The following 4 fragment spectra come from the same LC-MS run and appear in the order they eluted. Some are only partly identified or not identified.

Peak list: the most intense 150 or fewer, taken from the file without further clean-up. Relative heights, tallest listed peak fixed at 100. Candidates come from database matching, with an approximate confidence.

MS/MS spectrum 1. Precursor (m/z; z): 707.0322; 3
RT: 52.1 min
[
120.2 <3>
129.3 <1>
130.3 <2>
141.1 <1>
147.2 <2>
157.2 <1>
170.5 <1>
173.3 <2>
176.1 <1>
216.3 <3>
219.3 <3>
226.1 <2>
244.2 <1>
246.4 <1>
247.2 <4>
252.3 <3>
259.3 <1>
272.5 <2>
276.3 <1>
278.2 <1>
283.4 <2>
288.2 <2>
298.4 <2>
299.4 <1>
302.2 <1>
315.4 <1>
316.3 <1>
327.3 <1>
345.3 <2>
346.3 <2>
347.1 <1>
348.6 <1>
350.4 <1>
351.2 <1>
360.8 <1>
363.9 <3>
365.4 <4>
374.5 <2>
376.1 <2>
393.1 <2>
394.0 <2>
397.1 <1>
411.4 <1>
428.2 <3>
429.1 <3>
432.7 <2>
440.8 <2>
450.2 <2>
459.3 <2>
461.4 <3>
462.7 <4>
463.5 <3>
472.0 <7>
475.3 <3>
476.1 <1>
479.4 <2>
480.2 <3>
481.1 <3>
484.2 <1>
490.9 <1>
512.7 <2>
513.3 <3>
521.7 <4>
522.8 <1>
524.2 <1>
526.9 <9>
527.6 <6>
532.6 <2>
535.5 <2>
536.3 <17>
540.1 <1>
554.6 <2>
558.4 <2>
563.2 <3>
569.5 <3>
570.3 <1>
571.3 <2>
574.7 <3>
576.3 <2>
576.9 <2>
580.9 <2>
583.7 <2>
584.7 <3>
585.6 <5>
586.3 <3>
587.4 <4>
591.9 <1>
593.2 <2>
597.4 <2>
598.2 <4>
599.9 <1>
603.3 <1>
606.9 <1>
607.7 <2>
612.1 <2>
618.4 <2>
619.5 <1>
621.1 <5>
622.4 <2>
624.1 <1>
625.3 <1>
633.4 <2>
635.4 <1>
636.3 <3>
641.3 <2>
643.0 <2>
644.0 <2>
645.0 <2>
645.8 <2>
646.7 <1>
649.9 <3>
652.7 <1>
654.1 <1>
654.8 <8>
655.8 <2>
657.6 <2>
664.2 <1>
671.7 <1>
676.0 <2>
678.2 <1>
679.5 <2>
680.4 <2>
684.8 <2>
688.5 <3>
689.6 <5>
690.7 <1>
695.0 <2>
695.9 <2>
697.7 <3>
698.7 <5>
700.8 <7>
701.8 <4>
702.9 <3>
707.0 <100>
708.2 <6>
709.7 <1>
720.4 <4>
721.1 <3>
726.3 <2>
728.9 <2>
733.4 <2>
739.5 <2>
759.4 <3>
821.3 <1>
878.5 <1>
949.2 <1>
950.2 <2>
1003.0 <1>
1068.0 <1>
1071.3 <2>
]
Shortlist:
1. RGHVFEESQ[Deamidated]VAGTPMFVVK - moderate
2. RGHVFEESQVAGTPMFVVK picked at isotope +1 - very weak
The 1 Da shift has two readings: isotope or deamidation.
Taxon: Mus musculus | Neutral mass: 2118.075 Da
Fragment annotation for the leading candidate: imm F at 120.2, y1 at 147.2, b3^2 at 176.1, y3 at 345.3, b3 at 351.2, y6^2 at 360.8, y7^2 at 411.4, b4 at 450.2, b8^2 at 472.0, b9^2 at 536.3, b10^2 at 585.6, b5 at 597.4, b11^2 at 621.1, b12^2 at 649.9, b13^2 at 700.8, y6 at 720.4, b6 at 726.3, y7 at 821.3, y8 at 878.5, b9 at 1071.3

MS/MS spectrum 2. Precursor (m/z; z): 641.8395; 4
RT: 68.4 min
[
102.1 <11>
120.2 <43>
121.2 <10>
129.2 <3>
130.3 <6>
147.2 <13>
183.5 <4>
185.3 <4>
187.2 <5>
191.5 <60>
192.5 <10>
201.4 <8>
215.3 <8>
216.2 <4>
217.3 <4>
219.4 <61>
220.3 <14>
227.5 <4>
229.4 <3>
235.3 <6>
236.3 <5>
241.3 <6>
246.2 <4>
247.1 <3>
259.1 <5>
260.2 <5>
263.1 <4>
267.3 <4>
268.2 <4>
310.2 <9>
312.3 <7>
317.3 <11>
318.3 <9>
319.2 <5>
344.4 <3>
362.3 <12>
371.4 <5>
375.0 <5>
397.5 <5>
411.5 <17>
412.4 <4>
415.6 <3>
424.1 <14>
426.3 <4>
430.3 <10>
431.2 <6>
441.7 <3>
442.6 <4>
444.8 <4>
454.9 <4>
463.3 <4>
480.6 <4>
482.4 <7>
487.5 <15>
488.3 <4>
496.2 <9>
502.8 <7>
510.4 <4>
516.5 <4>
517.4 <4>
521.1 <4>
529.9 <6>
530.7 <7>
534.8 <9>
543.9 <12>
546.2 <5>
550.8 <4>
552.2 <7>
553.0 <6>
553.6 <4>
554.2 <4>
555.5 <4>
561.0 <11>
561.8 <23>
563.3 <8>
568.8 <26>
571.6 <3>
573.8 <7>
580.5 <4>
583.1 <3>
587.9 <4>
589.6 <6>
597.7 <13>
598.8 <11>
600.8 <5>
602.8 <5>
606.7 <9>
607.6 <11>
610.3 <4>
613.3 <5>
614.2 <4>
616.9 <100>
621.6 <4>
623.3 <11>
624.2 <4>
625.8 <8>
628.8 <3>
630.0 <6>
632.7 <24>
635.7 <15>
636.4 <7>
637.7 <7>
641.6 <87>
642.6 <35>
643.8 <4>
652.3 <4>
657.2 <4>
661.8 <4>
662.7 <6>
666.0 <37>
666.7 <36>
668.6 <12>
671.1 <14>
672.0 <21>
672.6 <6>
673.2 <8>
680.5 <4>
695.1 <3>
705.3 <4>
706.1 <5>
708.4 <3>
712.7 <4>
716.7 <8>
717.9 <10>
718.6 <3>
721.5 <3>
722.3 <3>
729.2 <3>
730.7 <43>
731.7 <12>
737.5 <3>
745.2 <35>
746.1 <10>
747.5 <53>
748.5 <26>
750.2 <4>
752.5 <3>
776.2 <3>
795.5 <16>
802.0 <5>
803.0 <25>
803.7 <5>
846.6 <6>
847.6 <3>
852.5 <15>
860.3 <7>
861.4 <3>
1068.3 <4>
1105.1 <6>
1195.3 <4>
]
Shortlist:
1. RPIAQWHTLQVEEEVDAMLAVK picked at isotope +1 - moderate
2. R[Deamidated]PIAQWHTLQVEEEVDAMLAVK - very weak
3. RPIAQWHTLQ[Deamidated]VEEEVDAMLAVK - very weak
Taxon: Mus musculus | Neutral mass: 2563.329 Da (M+1 peak)
Fragment annotation for the leading candidate: y1 at 147.2, y8^2 at 424.1, b8^2 at 496.2, y5 at 561.8, b15^3 at 606.7, y6 at 632.7, b11^2 at 666.0, b12^2 at 730.7, y7 at 747.5, y7 isotope at 748.5

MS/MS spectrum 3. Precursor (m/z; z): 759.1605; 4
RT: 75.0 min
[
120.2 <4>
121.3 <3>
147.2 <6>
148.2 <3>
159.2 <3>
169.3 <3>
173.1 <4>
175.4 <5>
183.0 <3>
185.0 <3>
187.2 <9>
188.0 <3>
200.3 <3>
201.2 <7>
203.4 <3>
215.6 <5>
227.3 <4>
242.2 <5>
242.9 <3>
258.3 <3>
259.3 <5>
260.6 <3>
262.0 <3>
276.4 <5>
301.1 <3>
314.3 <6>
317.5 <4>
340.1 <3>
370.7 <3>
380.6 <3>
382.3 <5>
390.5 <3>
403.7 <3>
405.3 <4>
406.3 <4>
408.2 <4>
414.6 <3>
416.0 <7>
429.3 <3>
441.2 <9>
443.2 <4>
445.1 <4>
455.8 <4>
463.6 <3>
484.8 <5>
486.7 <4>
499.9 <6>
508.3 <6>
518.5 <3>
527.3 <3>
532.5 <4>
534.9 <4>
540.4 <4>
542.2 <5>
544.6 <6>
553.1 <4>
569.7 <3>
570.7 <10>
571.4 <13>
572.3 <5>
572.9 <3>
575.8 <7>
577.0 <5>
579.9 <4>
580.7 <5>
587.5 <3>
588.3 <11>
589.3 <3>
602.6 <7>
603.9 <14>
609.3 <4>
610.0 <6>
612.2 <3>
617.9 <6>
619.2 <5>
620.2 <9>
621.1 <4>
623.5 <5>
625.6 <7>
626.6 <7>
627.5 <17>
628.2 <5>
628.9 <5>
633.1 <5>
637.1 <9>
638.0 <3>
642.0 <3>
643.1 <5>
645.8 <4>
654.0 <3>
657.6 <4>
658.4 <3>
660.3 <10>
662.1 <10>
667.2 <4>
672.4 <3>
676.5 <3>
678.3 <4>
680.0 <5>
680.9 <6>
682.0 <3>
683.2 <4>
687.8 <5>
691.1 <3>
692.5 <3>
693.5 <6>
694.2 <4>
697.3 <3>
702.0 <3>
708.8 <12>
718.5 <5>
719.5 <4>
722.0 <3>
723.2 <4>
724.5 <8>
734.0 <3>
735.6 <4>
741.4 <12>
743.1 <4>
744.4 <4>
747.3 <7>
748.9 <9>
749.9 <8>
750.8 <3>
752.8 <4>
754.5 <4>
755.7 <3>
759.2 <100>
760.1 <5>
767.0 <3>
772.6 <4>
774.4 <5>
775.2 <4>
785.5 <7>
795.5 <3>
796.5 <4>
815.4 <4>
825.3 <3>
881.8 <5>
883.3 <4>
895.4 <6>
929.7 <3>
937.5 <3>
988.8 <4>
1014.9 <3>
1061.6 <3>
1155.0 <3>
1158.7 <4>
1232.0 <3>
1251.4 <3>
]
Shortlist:
1. SIIQEFPEITILTTEVHPVAPTHFGQK picked at isotope +1 - weak
2. SIIQEFPEITILTTEVHPVAPTHFGQ[Deamidated]K - very weak
The 1 Da shift has two readings: isotope or deamidation.
Taxon: Mus musculus | Neutral mass: 3032.613 Da (M+1 peak)
Fragment annotation for the leading candidate: imm F at 120.2, y1 at 147.2, a2 at 173.1, b2 at 201.2, b3 at 314.3, b5 at 571.4, b5 isotope at 572.3, y16^3 at 588.3, y11^2 at 610.0, b6 at 718.5, y14^2 at 774.4, b7 at 815.4, y15^2 at 825.3, y16^2 at 881.8, y18^2 at 988.8

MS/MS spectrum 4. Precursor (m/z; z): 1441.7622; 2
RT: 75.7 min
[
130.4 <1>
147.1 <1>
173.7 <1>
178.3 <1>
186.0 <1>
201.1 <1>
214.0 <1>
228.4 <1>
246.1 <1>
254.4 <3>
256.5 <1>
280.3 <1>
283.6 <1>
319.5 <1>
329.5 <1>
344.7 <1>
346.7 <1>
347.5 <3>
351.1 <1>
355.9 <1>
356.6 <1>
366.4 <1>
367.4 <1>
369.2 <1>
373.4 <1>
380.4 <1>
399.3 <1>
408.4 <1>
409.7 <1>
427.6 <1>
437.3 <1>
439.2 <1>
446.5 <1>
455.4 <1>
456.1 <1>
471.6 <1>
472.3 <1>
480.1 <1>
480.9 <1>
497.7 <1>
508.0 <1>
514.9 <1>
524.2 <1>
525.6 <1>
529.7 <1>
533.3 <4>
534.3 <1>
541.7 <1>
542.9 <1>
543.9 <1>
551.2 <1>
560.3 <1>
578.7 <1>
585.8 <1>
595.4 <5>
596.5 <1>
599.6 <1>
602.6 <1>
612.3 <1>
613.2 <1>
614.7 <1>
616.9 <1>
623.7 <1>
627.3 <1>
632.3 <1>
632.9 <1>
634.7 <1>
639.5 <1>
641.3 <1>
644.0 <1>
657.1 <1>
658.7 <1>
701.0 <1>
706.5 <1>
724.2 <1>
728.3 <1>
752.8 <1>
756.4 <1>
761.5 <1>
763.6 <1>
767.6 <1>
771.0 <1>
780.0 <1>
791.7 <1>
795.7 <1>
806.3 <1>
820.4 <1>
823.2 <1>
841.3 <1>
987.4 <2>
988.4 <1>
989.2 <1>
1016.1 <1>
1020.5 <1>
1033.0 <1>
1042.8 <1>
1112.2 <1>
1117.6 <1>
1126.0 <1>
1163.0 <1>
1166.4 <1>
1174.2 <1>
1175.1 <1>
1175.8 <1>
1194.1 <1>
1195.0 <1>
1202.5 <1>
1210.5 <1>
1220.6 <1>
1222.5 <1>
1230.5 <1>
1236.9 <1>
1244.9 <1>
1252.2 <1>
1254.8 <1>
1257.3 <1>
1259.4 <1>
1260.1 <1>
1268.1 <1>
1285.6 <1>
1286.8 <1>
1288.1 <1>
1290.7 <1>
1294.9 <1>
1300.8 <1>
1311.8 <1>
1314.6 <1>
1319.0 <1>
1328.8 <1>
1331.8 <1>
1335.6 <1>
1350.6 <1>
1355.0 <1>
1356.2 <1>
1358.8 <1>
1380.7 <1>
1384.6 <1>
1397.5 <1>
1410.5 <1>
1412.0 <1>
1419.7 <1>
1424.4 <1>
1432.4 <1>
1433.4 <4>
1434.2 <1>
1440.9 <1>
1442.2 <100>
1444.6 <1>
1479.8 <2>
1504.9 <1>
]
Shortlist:
1. RPLIDQ[Deamidated]VVQTALSETQDPEEVSVTVK - strong
Monoisotopic mass: 2881.4920 Da | Error: +6.2 ppm | Share of listed intensity explained: 15% | Neutral mass: 2881.510 Da | Order not shown by the fragments: R1-P2, I4-D5, Q6-L12, S13-E14, T15-D17, P18-E19
Fragment annotation: y1 at 147.1, y2 at 246.1, b2 at 254.4, y3 at 347.5, b3 at 367.4, y4 at 446.5, y5 at 533.3, y5 isotope at 534.3, b5 at 595.4, b5 isotope at 596.5, y6 at 632.3, b6-H2O at 706.5, y7 at 761.5, y9 at 987.4, y9 isotope at 988.4, b21^2 at 1175.8, y12 at 1331.8, b12 at 1335.6

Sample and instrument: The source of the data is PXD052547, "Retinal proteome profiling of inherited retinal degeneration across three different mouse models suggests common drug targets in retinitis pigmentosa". Sample species: Mus musculus. The study profiles the retinal proteome of three inherited retinal degeneration mouse models (rd10, RhoP23H/WT and Rpe65 knockout) against age- and sex-matched wild-type mice to find shared disease pathways and drug targets in retinitis pigmentosa. Cohorts were raised at two institutions and measured in three facilities with data-dependent or data-independent acquisition. The runs here are P23H heterozygous retinas from one data-dependent acquisition cohort. Sample conditions: material: retina; genotype: RhoP23H/WT heterozygous; health: retinitis pigmentosa model (autosomal dominant). The protease here was trypsin. MS instrument: Orbitrap Fusion Lumos | fragmentation: HCD. Low-resolution MS/MS; allow 0.5 m/z on fragment masses.